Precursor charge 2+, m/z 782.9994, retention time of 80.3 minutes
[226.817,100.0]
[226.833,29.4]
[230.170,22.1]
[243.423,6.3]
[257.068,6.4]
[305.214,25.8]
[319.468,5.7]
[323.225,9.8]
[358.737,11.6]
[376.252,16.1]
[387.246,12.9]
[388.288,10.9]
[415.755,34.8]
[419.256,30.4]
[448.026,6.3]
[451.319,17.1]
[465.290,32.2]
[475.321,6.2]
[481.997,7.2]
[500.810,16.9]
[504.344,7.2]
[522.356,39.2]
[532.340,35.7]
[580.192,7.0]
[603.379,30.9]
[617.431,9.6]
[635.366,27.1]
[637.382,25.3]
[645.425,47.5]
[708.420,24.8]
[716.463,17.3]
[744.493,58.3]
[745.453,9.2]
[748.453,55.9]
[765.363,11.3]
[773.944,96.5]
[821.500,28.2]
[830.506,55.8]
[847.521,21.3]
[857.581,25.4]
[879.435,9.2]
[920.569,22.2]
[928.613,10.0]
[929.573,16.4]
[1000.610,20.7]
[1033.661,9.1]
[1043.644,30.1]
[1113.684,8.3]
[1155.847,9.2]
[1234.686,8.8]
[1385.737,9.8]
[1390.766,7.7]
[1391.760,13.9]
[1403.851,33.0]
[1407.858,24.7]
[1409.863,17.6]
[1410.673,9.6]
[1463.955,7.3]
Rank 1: [TMTpro]-NLLVLADAK[TMTpro]
Posterior probability: 0.99
Elemental formula: C59[13C]14H127N13[15N]4O19
Calculated monoisotopic mass: 1563.9845 Da
Error: -0.2 ppm
Intensity explained: 34%
Protein match: Pirin family protein (Bd3684, Q6MH72)
Measured neutral mass: 1563.984 Da
Order not fixed by the main ion series: none
Peak identities:
- 451.32: y1
- 522.36: y2
- 637.38: y3
- 708.42: y4
- 821.50: y5
- 920.57: y6
- 1033.66: y7
- 419.26: b1
- 532.34: b2
- 645.43: b3
- 744.49: b4
- 857.58: b5
- 928.61: b6
- 1043.64: b7
- 504.34: a2
- 617.43: a3
- 305.21: intact tag

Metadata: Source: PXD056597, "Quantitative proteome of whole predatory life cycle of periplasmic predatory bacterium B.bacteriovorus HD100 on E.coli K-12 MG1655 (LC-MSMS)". Derived from Bdellovibrio bacteriovorus HD100. Enzymatic digestion was performed using trypsin. Instrument of acquisition: Orbitrap Fusion Lumos.